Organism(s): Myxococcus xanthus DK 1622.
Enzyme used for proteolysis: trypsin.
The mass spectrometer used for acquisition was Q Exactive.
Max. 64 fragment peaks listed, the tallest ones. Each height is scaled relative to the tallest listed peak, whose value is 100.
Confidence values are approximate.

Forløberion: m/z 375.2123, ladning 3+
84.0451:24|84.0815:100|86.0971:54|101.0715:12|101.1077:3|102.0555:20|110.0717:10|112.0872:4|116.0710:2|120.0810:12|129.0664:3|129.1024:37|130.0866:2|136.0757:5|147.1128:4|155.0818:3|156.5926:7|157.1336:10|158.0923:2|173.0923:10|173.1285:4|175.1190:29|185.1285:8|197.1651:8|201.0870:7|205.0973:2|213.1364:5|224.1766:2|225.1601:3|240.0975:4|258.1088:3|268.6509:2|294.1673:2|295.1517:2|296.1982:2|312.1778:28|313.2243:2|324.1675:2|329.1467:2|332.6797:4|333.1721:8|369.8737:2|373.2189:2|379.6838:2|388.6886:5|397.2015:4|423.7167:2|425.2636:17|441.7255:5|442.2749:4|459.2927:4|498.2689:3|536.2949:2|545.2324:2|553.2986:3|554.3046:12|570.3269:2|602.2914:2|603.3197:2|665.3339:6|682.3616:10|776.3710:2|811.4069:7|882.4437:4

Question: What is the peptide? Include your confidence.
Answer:
* KLAEQELHR	high, 99%

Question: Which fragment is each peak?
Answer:
* 84.0451 = imm E-H2O
* 84.0815 = imm K-NH3
* 86.0971 = imm L/I
* 101.0715 = imm Q
* 101.1077 = a1+
* 102.0555 = imm E
* 110.0717 = imm H
* 112.0872 = imm R-NH3
* 156.5926 = y2++
* 157.1336 = int LA-CO
* 158.0923 = y1-NH3+
* 173.0923 = int AE-CO
* 175.1190 = y1+
* 185.1285 = int LA
* 201.0870 = int AE
* 213.1364 = y3++
* 224.1766 = b2-H2O+
* 225.1601 = b2-NH3+
* 240.0975 = int EQ-H2O
* 258.1088 = int EQ
* 268.6509 = y4-H2O++
* 294.1673 = y2-H2O+
* 295.1517 = y2-NH3+
* 296.1982 = b3-NH3+
* 312.1778 = y2+
* 313.2243 = b3+
* 329.1467 = int AEQ
* 332.6797 = y5-H2O++
* 333.1721 = y5-NH3++
* 397.2015 = y6-H2O++
* 425.2636 = y3+
* 441.7255 = y7++
* 498.2689 = y8++
* 536.2949 = y4-H2O+
* 553.2986 = b5-NH3+
* 554.3046 = y4+
* 570.3269 = b5+
* 665.3339 = y5-NH3+
* 682.3616 = y5+
* 811.4069 = y6+
* 882.4437 = y7+

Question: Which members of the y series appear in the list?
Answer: y1, y2, y3, y4, y5, y6, y7 and y8.